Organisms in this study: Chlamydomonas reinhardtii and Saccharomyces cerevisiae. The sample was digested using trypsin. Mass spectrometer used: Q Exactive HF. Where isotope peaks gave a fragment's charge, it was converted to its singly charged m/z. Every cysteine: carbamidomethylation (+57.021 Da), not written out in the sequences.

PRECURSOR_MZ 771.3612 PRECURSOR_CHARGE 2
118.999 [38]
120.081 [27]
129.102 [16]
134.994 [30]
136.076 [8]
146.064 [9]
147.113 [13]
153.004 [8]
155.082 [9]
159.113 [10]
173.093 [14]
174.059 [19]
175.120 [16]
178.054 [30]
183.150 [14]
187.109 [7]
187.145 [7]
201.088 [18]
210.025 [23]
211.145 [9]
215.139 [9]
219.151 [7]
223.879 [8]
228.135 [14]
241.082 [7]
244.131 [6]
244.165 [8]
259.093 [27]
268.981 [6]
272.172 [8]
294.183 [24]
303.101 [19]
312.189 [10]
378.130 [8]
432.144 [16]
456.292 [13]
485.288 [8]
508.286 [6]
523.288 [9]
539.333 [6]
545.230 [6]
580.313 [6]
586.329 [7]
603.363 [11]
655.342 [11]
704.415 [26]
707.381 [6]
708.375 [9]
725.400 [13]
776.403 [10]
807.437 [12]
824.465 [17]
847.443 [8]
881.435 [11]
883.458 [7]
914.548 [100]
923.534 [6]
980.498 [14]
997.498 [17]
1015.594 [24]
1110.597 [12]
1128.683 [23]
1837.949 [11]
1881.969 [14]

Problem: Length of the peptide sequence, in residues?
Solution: Peptide length = 12 residues.

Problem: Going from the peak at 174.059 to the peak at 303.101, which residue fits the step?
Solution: Measured gap 129.042 versus residue mass 129.043: a match to glutamate (E).

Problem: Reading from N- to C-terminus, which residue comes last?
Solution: Lysine [K].

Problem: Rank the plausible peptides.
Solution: (+42.01)-MEELNIDFDVFK
Reliability: firm

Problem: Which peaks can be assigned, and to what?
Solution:
120.081 F immonium
129.102 y1-H2O
146.064 a1
147.113 y1
174.059 b1
294.183 y2
303.101 b2
378.130 int(DFD)
432.144 b3
508.286 y4
545.230 b4
655.342 y5
883.458 y7
997.498 y8
1110.597 y9

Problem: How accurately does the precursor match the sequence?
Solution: We calculate m/z 771.3632, so the error is -2.7 ppm.

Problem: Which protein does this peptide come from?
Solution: FACT complex subunit SPT16 (SPT16, P32558, Saccharomyces cerevisiae), residues 1 to 12.

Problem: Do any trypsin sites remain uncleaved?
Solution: Zero.